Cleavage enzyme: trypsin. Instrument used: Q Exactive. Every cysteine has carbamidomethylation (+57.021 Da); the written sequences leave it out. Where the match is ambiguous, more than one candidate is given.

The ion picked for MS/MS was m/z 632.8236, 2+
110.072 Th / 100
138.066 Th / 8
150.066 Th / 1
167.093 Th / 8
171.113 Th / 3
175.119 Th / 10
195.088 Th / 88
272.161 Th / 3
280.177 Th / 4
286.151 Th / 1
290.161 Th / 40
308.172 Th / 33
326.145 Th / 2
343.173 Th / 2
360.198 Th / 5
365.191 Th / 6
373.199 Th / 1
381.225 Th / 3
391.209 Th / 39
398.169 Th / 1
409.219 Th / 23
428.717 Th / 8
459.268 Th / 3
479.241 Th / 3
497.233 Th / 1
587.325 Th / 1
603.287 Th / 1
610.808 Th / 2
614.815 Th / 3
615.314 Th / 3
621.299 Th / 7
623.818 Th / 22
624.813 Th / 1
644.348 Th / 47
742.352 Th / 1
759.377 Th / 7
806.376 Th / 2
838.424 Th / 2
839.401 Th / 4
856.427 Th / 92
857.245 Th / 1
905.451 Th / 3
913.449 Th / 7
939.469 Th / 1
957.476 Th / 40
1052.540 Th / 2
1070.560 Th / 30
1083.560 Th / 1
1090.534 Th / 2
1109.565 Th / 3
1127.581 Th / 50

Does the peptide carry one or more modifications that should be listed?
None.

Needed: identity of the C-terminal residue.
Residue: arginine (R).

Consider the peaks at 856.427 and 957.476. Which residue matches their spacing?
The gap is 101.049, which matches threonine (T), residue mass 101.048.

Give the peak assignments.
mz,ion
175.119,y1
360.198,y3
459.268,y4
587.325,y5
644.348,y6
759.377,y7
856.427,y8
428.717,y8^2+
957.476,y9
479.241,y9^2+
1070.560,y10
1127.581,y11
195.088,b2
308.172,b3
409.219,b4
621.299,b6
806.376,b8
905.451,b9
1090.534,b11
286.151,y2-NH3
343.173,y3-NH3
742.352,y7-NH3
838.424,y8-H2O
839.401,y8-NH3
939.469,y9-H2O
1052.540,y10-H2O
1109.565,y11-H2O
290.161,b3-H2O
391.209,b4-H2O
603.287,b6-H2O
167.093,a2
280.177,a3
381.225,a4
623.818,precursor-H2O^2+
171.113,internal GL
272.161,internal GLT
398.169,internal PDGQ
497.233,internal PDGQV
110.072,Imm-H

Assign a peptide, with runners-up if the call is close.
1. HGLTPDGQVGQR (prob. 99%)

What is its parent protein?
N-acetylmuramoyl-L-alanine amidase (Cell wall hydrolase) (Autolysin) (FRAAL2794, Q0RM14), residues 33 to 44.

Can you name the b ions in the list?
b2, b3, b4, b6, b8, b9 and b11.

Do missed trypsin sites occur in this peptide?
No missed cleavages.

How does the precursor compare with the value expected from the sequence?
With a calculated m/z of 632.8233, the error comes to +0.5 ppm.